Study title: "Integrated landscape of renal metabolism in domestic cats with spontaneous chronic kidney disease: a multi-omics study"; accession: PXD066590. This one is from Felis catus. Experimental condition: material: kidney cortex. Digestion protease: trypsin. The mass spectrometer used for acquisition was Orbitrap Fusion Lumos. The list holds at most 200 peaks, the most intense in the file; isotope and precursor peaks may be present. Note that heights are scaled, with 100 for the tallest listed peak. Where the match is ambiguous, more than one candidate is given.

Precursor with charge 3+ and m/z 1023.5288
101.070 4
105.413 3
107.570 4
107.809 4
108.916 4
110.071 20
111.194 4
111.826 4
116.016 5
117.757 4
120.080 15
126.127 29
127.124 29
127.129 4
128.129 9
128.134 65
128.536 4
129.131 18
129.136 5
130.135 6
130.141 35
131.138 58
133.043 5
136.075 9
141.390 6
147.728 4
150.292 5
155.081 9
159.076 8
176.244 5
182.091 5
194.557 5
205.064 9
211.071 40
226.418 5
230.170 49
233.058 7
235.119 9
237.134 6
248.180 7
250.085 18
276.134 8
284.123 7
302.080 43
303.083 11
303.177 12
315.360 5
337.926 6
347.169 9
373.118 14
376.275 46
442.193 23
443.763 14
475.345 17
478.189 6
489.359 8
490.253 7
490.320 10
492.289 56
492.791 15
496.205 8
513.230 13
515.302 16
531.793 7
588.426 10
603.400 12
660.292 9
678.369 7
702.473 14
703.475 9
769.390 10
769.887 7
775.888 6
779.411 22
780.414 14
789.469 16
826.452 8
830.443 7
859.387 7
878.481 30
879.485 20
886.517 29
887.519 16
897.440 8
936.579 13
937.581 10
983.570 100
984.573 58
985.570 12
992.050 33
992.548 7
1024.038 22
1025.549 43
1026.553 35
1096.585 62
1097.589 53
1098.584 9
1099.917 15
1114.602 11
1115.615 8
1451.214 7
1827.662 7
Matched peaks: {"376.275": "y1 +K(+229.16)", "490.320": "y2 +N", "603.400": "y3 +L", "789.469": "y5 +GE", "886.517": "y6 +P", "443.763": "y6 2+", "983.570": "y7 +P", "492.289": "y7 2+", "1114.602": "y8 +M", "515.302": "b3 +(+229.16)-EGV", "678.369": "b4 +Y", "779.411": "b5 +T", "878.481": "b6 +V", "1025.549": "b7 +F", "1096.585": "b8 +A", "155.081": "int. PG", "276.134": "int. FQ", "284.123": "int. PGE", "347.169": "int. AFQ", "442.193": "int. PTNE", "513.230": "int. PTNEA", "101.070": "Imm-Q", "120.080": "Imm-F", "136.075": "Imm-Y", "230.170": "cleaved tag", "126.127": "reporter", "127.124": "reporter", "127.129": "reporter", "128.129": "reporter", "128.134": "reporter", "129.131": "reporter", "129.136": "reporter", "130.135": "reporter", "130.141": "reporter", "131.138": "reporter", "492.791": "y7 2+ iso1", "780.414": "b5 iso1", "879.485": "b6 iso1", "887.519": "y6 iso1", "984.573": "y7 iso1", "985.570": "y7 iso2", "1026.553": "b7 iso1", "1097.589": "b8 iso1", "1098.584": "b8 iso2", "1115.615": "y8 iso1"}
Sequence: (+229.16)-EGVYTVFAPTNEAFQAMPPGELNK(+229.16)
Match confidence: very strong, 99%
Mass error: -2.8 ppm | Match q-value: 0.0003 | From protein: Transforming growth factor-beta-induced protein ig-h3 (TGFBI, A0ABI7XWC1) | Position in protein: 534-557 | Protein's organism: Felis catus | Observed mass: 3067.565 Da